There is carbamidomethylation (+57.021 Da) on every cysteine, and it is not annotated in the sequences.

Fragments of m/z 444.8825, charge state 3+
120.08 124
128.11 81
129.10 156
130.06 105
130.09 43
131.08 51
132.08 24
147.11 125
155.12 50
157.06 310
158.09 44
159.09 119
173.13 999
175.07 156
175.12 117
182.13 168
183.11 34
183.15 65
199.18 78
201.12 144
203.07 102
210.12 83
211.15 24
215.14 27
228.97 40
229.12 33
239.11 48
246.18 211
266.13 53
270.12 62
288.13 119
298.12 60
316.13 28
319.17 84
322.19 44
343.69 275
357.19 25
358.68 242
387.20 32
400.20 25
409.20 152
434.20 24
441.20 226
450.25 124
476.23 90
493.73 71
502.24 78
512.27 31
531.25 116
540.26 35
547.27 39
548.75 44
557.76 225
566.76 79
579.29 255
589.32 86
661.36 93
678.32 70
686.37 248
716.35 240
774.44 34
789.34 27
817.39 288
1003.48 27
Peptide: none found

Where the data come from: Sample conditions: organism: Metallosphaera javensis; material: whole cells; treatment: none (host monoculture). enzyme=trypsin. Note that the data were acquired on Orbitrap Exploris 480 with HCD fragmentation.